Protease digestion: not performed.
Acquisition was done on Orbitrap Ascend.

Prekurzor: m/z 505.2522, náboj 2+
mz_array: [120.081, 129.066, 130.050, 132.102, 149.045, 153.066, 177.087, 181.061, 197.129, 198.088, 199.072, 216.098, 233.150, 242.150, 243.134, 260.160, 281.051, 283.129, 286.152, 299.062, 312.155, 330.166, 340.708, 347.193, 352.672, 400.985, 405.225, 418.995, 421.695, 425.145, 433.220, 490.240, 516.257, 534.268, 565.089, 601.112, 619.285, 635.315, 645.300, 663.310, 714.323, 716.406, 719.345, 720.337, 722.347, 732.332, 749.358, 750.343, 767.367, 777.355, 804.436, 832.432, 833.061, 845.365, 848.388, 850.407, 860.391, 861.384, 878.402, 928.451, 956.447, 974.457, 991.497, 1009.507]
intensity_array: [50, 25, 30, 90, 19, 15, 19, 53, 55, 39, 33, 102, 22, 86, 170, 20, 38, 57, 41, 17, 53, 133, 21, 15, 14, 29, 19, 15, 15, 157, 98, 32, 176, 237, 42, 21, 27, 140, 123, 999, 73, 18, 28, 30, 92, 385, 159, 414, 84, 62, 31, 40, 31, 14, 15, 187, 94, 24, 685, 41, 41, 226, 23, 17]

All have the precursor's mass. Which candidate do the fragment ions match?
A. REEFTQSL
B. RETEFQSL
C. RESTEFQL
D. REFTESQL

Answer: D
How many b and y ions match? 5 for A, 5 for B, 5 for C and 9 for D.

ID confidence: 99%
Peaks accounted for: 132.102 [y1], 260.160 [y2], 347.193 [y3], 286.152 [b2], 433.220 [b3], 534.268 [b4], 663.310 [b5], 750.343 [b6], 878.402 [b7], 242.150 [y2-H2O], 243.134 [y2-NH3], 330.166 [y3-NH3], 516.257 [b4-H2O], 645.300 [b5-H2O], 732.332 [b6-H2O], 860.391 [b7-H2O], 405.225 [a3], 635.315 [a5], 722.347 [a6], 850.407 [a7], 198.088 [internal SQ-H2O], 216.098 [internal SQ], 120.081 [F immonium]